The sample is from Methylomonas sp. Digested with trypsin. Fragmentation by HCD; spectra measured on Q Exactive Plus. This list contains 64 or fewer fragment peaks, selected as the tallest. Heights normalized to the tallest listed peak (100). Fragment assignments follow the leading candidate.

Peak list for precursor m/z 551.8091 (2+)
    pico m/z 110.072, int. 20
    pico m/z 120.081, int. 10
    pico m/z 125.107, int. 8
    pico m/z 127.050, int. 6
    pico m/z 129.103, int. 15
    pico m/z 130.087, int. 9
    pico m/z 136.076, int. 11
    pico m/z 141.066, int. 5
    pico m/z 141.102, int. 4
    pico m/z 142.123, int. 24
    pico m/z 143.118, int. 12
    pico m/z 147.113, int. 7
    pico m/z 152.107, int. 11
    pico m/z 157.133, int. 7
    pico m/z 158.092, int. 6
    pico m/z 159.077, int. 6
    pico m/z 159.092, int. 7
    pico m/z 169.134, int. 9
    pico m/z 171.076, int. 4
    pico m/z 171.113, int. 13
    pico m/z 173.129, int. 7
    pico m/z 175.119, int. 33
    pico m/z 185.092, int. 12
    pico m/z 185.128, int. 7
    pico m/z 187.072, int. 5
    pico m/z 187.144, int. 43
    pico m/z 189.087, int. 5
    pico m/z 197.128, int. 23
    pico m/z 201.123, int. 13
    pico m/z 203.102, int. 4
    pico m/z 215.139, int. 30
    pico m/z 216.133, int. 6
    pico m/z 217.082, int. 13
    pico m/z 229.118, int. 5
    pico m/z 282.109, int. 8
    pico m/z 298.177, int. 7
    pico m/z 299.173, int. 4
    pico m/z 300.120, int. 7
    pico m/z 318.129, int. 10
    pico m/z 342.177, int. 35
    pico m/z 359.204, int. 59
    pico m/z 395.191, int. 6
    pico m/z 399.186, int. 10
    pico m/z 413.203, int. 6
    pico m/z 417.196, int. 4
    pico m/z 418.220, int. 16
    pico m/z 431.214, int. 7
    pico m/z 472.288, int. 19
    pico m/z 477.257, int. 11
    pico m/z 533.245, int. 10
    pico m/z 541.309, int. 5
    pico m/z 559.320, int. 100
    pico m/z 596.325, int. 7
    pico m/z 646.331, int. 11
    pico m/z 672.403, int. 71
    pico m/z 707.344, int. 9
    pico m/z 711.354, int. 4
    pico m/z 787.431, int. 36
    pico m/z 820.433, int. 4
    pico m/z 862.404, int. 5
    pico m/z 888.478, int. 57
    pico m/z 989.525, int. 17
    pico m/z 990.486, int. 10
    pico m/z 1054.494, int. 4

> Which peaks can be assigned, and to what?
158.09: y1-NH3, 173.13: internal IS-CO, 175.12: y1, 185.09: internal PS, 187.14: a2, 189.09: internal TD-CO, 197.13: b2-H2O, 201.12: internal IS, 203.10: internal TT, 215.14: b2, 217.08: internal TD, 229.12: internal DI, 298.18: b3-H2O, 300.12: internal TTD-H2O, 318.13: internal TTD, 342.18: y3-NH3, 359.20: y3, 413.20: b4-H2O, 417.20: internal TDIS, 431.21: b4, 472.29: y4, 541.31: y5-H2O, 559.32: y5, 672.40: y6, 787.43: y7, 888.48: y8, 989.53: y9

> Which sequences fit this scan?
LTTDISIPSR [confident, 99%]
Looks chimeric with: IGATDIDGWR (2+), giving 171.11: b2, 418.22: y3, 533.25: y4, 646.33: y5, 862.40: y7